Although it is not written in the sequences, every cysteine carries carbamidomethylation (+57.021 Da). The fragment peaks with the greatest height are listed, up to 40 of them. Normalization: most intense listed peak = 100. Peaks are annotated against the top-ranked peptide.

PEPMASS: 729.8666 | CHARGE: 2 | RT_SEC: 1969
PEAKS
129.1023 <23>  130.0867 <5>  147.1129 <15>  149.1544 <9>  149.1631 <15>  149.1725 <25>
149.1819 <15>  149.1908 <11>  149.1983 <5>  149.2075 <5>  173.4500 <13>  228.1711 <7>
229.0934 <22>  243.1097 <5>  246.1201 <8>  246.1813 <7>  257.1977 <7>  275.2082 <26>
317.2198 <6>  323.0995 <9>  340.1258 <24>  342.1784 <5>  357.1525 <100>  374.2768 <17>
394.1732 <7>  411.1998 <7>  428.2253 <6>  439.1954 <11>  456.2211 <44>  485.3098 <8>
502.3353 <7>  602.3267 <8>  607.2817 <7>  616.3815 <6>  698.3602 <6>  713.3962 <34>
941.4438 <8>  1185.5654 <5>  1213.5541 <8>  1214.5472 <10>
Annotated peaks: y1-H2O 129.1023; y1-NH3 130.0867; y1 147.1129; y2-H2O 228.1711; y2 246.1813; y3 317.2198; b11++ 607.2817; b6 698.3602; b8 941.4438; a11 1185.5654; b11 1213.5541; b11 13C 1214.5472
Possible sequences:
* NRGEQINESNAVK [0.90]
Modified residues: none; Elemental formula: C58H99N21O23; Theoretical neutral mass: 1457.7223 Da; Precursor mass error: -2.5 ppm; Bonds covered: 5 of 12; From protein: Methyltransferase domain protein (HMPREF0397_0624, D5RBN9); Residues: 182-194; Precursor neutral mass: 1457.719 Da

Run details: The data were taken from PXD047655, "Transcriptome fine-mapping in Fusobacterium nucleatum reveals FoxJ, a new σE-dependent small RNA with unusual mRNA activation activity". This sample is of Fusobacterium nucleatum subsp. nucleatum ATCC 23726 origin. The sample: strain: ATCC 23726; material: cells; genome: NZ_CP028109.1. Digestion enzyme: trypsin. Instrument: Orbitrap Fusion (fragmentation by HCD).